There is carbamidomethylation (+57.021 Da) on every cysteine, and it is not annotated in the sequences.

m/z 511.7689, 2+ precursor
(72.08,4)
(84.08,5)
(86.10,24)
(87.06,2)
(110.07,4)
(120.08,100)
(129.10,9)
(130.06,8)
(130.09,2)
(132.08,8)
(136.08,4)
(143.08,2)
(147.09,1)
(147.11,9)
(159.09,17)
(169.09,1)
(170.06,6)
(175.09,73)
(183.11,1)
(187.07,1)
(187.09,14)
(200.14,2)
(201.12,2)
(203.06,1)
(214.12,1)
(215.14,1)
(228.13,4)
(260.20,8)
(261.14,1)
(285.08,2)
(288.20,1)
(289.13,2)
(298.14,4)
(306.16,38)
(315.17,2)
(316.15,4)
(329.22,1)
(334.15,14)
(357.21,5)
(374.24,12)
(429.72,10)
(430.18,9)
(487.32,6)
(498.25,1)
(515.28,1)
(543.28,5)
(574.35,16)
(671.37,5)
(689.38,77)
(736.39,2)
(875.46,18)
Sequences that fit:
1. FWDSLNLK | high
Bonds covered: 7 of 7; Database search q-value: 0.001; Measured neutral mass: 1021.523 Da
Fragment ions:
84.08	Imm-K-17
86.10	Imm-L/I
87.06	Imm-N
120.08	Imm-F
129.10	y1-18
130.09	y1-17
147.11	y1
159.09	Imm-W
183.11	internal-SL-18
200.14	internal-LN-28
201.12	internal-SL
203.06	internal-DS
228.13	internal-LN
260.20	y2
298.14	internal-DSL-18
306.16	a2
315.17	internal-SLN
316.15	internal-DSL
334.15	b2
357.21	y3-17
374.24	y3
429.72	y7-17^2+
487.32	y4
574.35	y5
671.37	y6-18
689.38	y6
875.46	y7

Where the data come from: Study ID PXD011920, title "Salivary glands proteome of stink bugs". Recorded for this sample: material: salivary glands (mature females); extract: soluble protein, trypsin digest. Protease: trypsin. Instrument | Q Exactive Plus.